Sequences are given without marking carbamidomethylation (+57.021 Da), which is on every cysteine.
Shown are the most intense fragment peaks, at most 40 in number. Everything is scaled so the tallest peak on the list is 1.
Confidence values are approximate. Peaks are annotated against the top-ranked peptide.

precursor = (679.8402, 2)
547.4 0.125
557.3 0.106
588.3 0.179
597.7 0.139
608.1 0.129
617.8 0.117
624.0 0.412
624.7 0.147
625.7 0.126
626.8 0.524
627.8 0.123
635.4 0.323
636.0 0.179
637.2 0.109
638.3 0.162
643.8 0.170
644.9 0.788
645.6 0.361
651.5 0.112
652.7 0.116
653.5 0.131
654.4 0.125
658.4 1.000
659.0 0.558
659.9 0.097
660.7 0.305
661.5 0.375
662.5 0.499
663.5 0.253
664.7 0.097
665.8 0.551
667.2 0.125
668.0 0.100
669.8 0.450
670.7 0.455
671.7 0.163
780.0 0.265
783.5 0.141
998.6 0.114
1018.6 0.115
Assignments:
| m/z | ion |
|---|---|
| 547.4 | y5 |
| 783.5 | y7 |
| 998.6 | y9 |
| 670.7 | p-H2O++ |
Peptide candidates:
  SCISQHVISEAK	0.40
  none of these	0.60

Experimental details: Species: Homo sapiens. The sample: material: carotid atherosclerotic plaque tissue; clinical group: carotid atherosclerosis; method: SDS-PAGE in-gel tryptic digest, label-free LC-MS/MS; fraction: gel band 2. Enzyme: trypsin. Fragmentation method: CID. Low-resolution MS/MS; allow 0.5 m/z on fragment masses.